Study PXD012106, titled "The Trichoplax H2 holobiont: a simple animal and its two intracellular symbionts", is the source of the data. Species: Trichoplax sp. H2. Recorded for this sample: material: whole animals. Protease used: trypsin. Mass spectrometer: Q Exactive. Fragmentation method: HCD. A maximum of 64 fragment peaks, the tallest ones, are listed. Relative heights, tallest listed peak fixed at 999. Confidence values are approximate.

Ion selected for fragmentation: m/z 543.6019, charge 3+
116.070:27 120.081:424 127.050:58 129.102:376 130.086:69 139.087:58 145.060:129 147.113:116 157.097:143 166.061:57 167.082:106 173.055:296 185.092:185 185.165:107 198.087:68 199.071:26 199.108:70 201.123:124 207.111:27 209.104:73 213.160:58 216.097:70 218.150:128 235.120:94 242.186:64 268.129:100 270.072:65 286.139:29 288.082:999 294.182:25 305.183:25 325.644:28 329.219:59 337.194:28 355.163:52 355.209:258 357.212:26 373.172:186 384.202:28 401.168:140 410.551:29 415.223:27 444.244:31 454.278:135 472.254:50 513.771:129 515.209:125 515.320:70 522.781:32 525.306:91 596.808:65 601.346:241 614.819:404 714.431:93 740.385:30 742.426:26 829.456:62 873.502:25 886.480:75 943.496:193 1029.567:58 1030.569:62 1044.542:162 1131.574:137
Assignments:
147.113 → y1
218.150 → y2
355.209 → y3
454.278 → y4
601.346 → y5
714.431 → y6
829.456 → y7
886.480 → y8
943.496 → y9
472.254 → y9++
1044.542 → y10
522.781 → y10++
1131.574 → y11
614.819 → y12++
173.055 → b2
288.082 → b3
401.168 → b4
129.102 → y1-H2O
130.086 → y1-NH3
201.123 → y2-NH3
513.771 → y10-H2O++
270.072 → b3-H2O
145.060 → a2
373.172 → a4
157.097 → internal-PS-CO
167.082 → internal-PS-H2O
185.092 → internal-PS
198.087 → internal-TGG-H2O
209.104 → internal-HA
216.097 → internal-TGG
286.139 → internal-GDL
384.202 → internal-FVH
515.209 → internal-PSTGGD
120.081 → imm. F
Best hit: N[+0.9840]GDLPSTGGDIFVHAK
Estimated probability: 98%
Modifications: deamidation on N1
Chemical formula: C71H109N19O25
Calculated mass: 1627.7842 Da
Precursor error: -0.2 ppm
Explained intensity: 80%
Cleavages seen: 14 of 15
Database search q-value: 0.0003
Precursor neutral mass: 1627.784 Da